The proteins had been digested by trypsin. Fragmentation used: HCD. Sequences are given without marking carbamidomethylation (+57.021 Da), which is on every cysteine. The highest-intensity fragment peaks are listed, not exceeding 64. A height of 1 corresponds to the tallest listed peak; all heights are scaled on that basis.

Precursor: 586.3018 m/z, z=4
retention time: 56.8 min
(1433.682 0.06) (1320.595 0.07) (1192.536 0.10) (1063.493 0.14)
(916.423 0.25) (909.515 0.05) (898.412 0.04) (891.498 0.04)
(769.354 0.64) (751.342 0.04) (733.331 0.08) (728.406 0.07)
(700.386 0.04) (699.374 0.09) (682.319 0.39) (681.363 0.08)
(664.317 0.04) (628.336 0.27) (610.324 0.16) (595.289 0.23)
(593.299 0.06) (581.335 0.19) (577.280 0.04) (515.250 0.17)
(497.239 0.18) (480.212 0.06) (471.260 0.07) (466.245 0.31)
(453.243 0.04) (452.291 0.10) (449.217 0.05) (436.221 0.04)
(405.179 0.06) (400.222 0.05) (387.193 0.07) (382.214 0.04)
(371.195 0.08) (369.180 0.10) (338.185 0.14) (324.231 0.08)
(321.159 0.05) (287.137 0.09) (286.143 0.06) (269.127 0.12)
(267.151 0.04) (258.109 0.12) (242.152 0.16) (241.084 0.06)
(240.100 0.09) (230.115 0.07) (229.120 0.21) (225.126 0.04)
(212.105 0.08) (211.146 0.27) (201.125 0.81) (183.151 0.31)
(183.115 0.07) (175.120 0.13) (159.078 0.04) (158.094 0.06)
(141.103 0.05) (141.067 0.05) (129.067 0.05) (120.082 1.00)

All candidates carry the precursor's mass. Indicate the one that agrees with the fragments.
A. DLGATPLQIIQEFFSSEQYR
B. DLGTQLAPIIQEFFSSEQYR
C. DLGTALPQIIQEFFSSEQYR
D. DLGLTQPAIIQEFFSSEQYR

Option B. The counts of b and y ions that match are 14 for A, 18 for B, 15 for C and 15 for D.

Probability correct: 99%
Annotated peaks: 120.082 immonium F, 201.125 a(2), 769.354 y(6), 682.319 y(5), 183.151 int. PI-CO, 466.245 y(3), 628.336 b(6), 211.146 int. PI, 916.423 y(7), 595.289 y(4), 229.120 b(2), 581.335 int. PIIQE, 497.239 b(5)-H2O, 515.250 b(5), 242.152 int. QL, 610.324 b(6)-H2O, 338.185 y(2), 1063.493 y(8), 175.120 y(1), 258.109 int. QE, 269.127 int. GTQ-H2O, 369.180 b(4)-H2O, 1192.536 y(9), 452.291 int. PIIQ, 699.374 b(7), 240.100 int. QE-H2O, 287.137 int. GTQ, 324.231 int. PII, 681.363 b(7)-H2O, 371.195 int. IQE, 212.105 int. TQ-H2O, 230.115 int. TQ, 1320.595 y(10), 387.193 b(4), 728.406 int. PIIQEF, 286.143 b(3), 158.094 y(1)-NH3, 405.179 int. QEF, 1433.682 y(11), 400.222 int. LGTQ, 141.067 int. GT-H2O, 449.217 y(3)-NH3, 909.515 b(9), 321.159 y(2)-NH3, 159.078 int. GT, 898.412 y(7)-H2O, 751.342 y(6)-H2O, 577.280 y(4)-H2O, 891.498 b(9)-H2O